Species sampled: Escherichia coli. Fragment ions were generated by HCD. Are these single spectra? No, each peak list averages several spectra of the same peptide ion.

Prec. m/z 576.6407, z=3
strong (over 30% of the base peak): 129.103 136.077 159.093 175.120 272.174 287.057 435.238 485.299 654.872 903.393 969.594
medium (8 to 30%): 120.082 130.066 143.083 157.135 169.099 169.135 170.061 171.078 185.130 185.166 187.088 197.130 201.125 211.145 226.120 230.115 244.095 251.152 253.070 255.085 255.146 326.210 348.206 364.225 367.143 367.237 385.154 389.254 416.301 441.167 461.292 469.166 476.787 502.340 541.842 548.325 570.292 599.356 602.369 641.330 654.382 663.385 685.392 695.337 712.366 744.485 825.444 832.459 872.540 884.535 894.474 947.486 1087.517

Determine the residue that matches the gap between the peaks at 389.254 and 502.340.
The separation is 113.086, consistent with leucine or isoleucine (L/I) at residue mass 113.084.

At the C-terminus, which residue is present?
Arginine, R.

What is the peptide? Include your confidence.
ESWQDLPQNKLTIR
Conf.: 0.99
Lower-ranked matches: nothing close

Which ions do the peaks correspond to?
175.120 y1; 389.254 y3; 502.340 y4; 744.485 y6; 872.540 y7; 969.594 y8; 485.299 y8(2+); 541.842 y9(2+); 599.356 y10(2+); 663.385 y11(2+); 476.787 y8-NH3(2+); 654.382 y11-H2O(2+); 654.872 y11-NH3(2+); 385.154 b3-H2O; 159.093 immonium W

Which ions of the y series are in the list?
y1, y3, y4, y6, y7, y8, y9, y10 and y11.

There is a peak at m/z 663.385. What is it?
The ion y11(2+) accounts for m/z 663.385: the last 11 residues (QDLPQNKLTIR), charge 2+.

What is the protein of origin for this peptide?
Glucose-6-phosphate 1-dehydrogenase (zwf, P0AC53), residues 362 to 375.